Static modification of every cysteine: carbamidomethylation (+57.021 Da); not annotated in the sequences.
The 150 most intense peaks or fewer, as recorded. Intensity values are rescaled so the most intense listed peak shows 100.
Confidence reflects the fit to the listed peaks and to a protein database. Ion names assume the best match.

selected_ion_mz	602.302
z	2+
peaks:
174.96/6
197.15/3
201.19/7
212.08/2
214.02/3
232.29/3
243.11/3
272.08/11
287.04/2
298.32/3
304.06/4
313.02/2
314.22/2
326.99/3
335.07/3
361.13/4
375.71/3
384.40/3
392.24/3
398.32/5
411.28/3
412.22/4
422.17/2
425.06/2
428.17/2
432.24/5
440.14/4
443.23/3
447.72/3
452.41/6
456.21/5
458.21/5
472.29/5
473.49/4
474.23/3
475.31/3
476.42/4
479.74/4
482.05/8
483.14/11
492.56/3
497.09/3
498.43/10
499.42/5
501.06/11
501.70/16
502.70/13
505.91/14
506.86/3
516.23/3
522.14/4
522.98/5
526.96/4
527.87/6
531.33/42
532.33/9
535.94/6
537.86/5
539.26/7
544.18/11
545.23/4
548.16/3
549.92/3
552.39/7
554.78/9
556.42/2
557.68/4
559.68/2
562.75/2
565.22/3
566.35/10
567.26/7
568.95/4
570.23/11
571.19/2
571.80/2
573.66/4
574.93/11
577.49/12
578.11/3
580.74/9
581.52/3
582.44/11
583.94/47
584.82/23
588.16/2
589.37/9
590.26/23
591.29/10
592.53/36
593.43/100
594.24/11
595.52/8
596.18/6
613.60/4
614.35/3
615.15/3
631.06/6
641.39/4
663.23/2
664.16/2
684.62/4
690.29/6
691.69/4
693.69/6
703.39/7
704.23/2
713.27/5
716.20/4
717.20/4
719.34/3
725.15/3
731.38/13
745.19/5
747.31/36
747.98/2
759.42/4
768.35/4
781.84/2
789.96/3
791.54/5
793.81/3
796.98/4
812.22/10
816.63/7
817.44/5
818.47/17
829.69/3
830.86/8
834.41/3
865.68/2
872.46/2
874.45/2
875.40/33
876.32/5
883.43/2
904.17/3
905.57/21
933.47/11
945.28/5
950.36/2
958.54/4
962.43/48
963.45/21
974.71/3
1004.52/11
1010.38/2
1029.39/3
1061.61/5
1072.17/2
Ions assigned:
304.06 → y(2)
458.21 → y(4)-H2O
483.14 → b(6)-H2O
501.06 → b(6)
531.33 → y(10)++
590.26 → y(5)
591.29 → y(5) iso1
593.43 → precursor-H2O++
614.35 → b(7)
703.39 → y(6)
704.23 → y(6) iso1
818.47 → y(7)
875.40 → y(8)
876.32 → y(8) iso1
883.43 → b(10)-NH3
962.43 → y(9)
963.45 → y(9) iso1
1029.39 → b(11)
Top hit: AAVSGDLNTAER
P(correct): 99%
Calculated mass: 1202.5891 Da
Bond coverage: 8 of 11
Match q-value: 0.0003
Taxon: Ceratopteris richardii

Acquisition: Derived from Ceratopteris richardii. Sample details: run type: fraction series; material: frond extract; extract: native extract, size exclusion chromatography. Cleaved with trypsin. Measurements were performed with Orbitrap Fusion as the instrument. Fragments were measured at unit resolution, so match them within 0.5 m/z.